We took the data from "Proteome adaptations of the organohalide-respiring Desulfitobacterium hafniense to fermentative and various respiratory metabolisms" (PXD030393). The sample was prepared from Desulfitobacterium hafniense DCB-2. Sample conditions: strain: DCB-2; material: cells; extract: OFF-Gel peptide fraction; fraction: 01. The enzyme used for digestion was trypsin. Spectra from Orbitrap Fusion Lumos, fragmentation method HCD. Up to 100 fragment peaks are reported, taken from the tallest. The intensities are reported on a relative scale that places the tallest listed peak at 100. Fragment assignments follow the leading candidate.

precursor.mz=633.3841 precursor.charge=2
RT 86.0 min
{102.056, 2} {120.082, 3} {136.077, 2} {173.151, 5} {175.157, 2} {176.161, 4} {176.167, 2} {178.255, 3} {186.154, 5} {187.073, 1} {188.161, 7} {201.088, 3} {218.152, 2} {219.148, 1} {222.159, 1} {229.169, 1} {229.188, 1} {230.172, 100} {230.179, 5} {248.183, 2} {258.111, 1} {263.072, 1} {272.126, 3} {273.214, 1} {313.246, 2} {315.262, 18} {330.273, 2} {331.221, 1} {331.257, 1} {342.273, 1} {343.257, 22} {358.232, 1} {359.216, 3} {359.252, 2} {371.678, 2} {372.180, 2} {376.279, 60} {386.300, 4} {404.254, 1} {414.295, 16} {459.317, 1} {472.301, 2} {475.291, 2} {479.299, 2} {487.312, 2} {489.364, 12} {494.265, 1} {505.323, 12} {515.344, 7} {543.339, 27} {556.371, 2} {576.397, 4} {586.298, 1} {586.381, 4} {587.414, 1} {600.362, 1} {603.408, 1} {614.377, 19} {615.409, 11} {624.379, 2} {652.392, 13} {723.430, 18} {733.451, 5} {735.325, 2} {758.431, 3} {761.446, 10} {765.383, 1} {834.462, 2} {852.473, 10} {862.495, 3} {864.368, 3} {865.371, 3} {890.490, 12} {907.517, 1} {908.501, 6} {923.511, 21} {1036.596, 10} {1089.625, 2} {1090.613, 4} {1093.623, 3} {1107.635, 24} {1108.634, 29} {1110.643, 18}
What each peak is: 376.279: y1+ +K[TMT6plex], 505.323: y2+ +E, 652.392: y3+ +F, 723.430: y4+ +A, 852.473: y5+ +E, 923.511: y6+ +A, 343.257: b1+ +[TMT6plex]-L, 414.295: b2+ +A, 543.339: b3+ +E, 614.377: b4+ +A, 761.446: b5+ +F, 890.490: b6+ +E, 359.252: y1-NH3+, 487.312: y2-H2O+, 834.462: y5-H2O+, 315.262: a1+, 386.300: a2+, 515.344: a3+, 586.381: a4+, 733.451: a5+, 862.495: a6+, 624.379: prec-H2O++, 201.088: internal AE, 272.126: internal AEA, 102.056: immonium E, 120.082: immonium F, 230.172: tag ion
Top candidate: [TMT6plex]-LAEAFEK[TMT6plex]
How sure: 99%
Other candidates: -
Molecular formula: C53[13C]8H98N10[15N]2O16
Calculated mass: 1264.7433 Da
Explained intensity: 65%
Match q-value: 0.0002
Organism: Desulfitobacterium hafniense
Precursor neutral mass: 1264.754 Da
Order not fixed by the main ion series: none